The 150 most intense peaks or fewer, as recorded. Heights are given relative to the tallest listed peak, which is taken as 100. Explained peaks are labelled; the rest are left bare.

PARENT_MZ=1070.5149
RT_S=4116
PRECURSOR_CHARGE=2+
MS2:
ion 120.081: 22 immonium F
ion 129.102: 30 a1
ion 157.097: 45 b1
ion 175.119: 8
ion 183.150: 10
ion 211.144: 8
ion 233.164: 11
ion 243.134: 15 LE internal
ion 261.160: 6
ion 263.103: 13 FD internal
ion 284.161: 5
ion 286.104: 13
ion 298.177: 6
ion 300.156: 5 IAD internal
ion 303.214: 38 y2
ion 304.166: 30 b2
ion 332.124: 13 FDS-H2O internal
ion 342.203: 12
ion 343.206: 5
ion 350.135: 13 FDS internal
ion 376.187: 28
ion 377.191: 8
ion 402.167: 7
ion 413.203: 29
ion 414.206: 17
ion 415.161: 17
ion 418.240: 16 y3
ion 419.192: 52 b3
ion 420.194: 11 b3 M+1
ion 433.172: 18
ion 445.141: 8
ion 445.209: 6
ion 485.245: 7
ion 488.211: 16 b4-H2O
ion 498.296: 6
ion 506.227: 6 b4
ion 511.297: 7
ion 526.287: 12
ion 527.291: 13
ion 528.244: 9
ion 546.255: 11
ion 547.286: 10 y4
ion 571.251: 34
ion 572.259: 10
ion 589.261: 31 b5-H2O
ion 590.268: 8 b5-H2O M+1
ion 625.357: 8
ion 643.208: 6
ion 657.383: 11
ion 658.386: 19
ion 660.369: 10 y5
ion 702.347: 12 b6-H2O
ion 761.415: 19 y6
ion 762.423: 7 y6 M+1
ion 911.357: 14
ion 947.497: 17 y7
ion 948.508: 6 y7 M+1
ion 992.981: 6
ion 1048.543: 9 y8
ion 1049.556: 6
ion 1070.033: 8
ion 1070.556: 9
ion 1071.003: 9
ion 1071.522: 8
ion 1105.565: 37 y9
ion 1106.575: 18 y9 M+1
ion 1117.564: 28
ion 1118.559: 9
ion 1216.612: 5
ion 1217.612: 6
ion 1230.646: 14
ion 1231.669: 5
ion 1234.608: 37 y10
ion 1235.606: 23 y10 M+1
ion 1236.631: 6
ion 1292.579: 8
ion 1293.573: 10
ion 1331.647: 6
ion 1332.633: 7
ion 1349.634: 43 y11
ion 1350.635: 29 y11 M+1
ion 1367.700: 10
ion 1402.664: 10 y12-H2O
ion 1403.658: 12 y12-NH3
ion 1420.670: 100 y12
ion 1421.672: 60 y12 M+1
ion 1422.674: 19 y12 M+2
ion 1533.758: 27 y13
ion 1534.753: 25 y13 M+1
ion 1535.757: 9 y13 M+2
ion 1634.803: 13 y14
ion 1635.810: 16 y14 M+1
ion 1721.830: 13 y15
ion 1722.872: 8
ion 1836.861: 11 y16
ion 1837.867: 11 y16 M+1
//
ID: [Carbamyl]-LFDSTIADEGTWTLEDRK
Confidence in the match: 99%
Alternatives: none
PTMs: carbamylation on the N-terminus
Formula: C93H142N24O34
Precursor error: +1.5 ppm
Explained intensity: 63%
Backbone bonds with an ion: 16 of 17
Protein's organism: Homo sapiens
Measured neutral mass: 2139.015 Da
Order taken from the database: R17-K18

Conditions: The biological source of the sample is Homo sapiens. Experimental condition: clinical group: histologically normal; time: adult; material: monocytes; extract: basic reversed-phase peptide fractionation; method: basic reversed-phase fractionation, LTQ Orbitrap Elite; fraction: 12. Proteins were cut into peptides with trypsin. Spectra were acquired by HCD fragmentation.